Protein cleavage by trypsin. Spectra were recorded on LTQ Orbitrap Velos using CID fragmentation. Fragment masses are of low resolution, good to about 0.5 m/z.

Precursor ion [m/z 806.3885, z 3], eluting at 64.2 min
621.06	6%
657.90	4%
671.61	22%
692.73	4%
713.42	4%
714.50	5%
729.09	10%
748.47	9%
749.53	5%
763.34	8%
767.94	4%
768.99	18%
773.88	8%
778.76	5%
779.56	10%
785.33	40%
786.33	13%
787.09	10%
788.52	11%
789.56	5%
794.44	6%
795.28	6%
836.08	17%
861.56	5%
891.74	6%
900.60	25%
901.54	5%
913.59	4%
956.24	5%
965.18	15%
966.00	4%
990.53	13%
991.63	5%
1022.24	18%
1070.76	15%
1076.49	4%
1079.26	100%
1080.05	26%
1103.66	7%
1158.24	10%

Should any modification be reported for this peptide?
Yes. What should be reported: oxidation on M2.

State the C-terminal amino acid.
It is lysine (K).

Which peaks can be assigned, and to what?
748.47 is y6 | 861.56 is y7 | 990.53 is y8 | 1103.66 is y9 | 621.06 is y10^2 | 671.61 is y11^2 | 729.09 is y12^2 | 836.08 is y14^2 | 900.60 is y15^2 | 965.18 is y16^2 | 1022.24 is y17^2 | 1079.26 is y18^2 | 768.99 is y19^3 | 1076.49 is b9 | 657.90 is b11^2 | 714.50 is b12^2 | 778.76 is b13^2 | 749.53 is y6 isotope | 991.63 is y8 isotope

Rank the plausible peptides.
LM[Oxidation]NNEEVDDTHIELPYELVK (0.99)

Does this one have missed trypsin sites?
None present.

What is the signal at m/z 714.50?
The annotation at m/z 714.50 is b12^2, which stands for the first 12 residues (LMNNEEVDDTHI), charge 2+.

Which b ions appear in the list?
b9, b11, b12 and b13.

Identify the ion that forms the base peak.
m/z 1079.26 corresponds to y18^2, i.e. the last 18 residues (NNEEVDDTHIELPYELVK), charge 2+.